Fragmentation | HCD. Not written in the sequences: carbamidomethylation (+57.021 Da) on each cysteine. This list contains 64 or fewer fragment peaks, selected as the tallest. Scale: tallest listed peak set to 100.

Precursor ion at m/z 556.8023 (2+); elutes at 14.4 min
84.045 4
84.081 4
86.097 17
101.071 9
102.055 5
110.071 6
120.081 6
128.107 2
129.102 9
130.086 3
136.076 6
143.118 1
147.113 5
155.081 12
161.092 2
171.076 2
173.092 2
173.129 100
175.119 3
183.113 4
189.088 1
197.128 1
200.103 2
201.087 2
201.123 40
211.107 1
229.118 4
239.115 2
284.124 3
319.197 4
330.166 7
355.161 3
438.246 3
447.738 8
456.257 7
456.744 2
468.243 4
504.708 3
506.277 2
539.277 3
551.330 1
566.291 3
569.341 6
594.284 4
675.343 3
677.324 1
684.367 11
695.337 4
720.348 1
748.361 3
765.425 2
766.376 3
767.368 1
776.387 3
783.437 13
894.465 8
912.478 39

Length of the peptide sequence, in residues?
10 residues long.

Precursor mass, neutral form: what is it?
Result 1111.590 Da; calc: (m/z − 1.00728) × 2.

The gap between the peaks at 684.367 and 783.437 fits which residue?
With a residue mass of 99.068, valine (V) matches the gap of 99.070.

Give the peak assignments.
  147.113 y1 +K
  319.197 y3 +TA
  456.257 y4 +H
  569.341 y5 +L
  684.367 y6 +D
  783.437 y7 +V
  912.478 y8 +E
  456.744 y8 2+
  506.277 y9 2+ +V
  201.123 b2 +TV
  330.166 b3 +E
  129.102 y1-H2O
  130.086 y1-NH3
  438.246 y4-H2O
  551.330 y5-H2O
  765.425 y7-H2O
  894.465 y8-H2O
  447.738 y8-H2O 2+
  183.113 b2-H2O
  776.387 b7-H2O
  173.129 a2
  155.081 internal-TA-H2O
  173.092 internal-TA
  211.107 internal-VE-H2O
  229.118 internal-VE
  239.115 internal-HT
  84.045 imm. E-H2O
  84.081 imm. K-NH3
  86.097 imm. L/I
  102.055 imm. E
  110.071 imm. H

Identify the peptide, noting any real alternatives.
1. TVEVDLHTAK | secure

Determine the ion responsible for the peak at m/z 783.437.
The peak at m/z 783.437 belongs to y7, i.e. the last 7 residues (VDLHTAK), charge 1+.